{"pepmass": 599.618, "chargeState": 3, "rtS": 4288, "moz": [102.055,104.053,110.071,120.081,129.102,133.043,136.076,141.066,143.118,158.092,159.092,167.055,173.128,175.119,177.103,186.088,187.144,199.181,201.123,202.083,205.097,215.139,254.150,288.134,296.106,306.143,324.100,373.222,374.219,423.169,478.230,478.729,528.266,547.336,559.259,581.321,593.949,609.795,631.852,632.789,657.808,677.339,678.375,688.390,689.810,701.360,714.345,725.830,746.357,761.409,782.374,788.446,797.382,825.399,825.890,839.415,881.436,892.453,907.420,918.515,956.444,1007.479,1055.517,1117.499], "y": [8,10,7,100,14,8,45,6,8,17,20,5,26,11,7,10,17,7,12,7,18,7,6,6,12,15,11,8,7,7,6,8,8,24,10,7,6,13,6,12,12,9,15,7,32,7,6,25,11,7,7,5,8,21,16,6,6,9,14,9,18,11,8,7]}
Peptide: FGTIC[+57.0215]YVMM[+15.9949]MPFKR
Certainty: 0.80
Next best: FGTIC[+57.0215]YVM[+15.9949]MMPFKR, probability 0.15
The peaks do not settle the modification site.
Protein: Heterogeneous nuclear ribonucleoprotein L-like (HNRNPLL, Q8WVV9) | Position in protein: 99-112
Assigned peaks (top candidate): 175.119 = y1 | 547.336 = y4 | 678.375 = y5 | 825.399 = y6 | 956.444 = y7 | 478.729 = y7^2+ | 1055.517 = y8 | 528.266 = y8^2+ | 609.795 = y9^2+ | 689.810 = y10^2+ | 746.357 = y11^2+ | 205.097 = b2 | 306.143 = b3 | 158.092 = y1-NH3 | 761.409 = y6-CH4SO | 892.453 = y7-CH4SO | 657.808 = y10-CH4SO^2+ | 288.134 = b3-H2O | 177.103 = a2 | 593.949 = prec-NH3^3+ | 187.144 = internal-TI-CO | 215.139 = internal-TI | 296.106 = internal-C[+57.0215]Y-CO | 324.100 = internal-C[+57.0215]Y | 373.222 = internal-PFK | 423.169 = internal-C[+57.0215]YV | 104.053 = Imm-M | 120.081 = Imm-F | 133.043 = Imm-C(cam) | 136.076 = Imm-Y

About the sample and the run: Sample source (organism): Homo sapiens. The sample: strain: Jurkat; extract: K-GG peptide immunoprecipitation; method: SILAC triple labelling (light/medium/heavy), basic reversed-phase fractionation; fraction: basic reversed-phase fraction 8. Cleavage enzyme: trypsin. Fragmentation = HCD.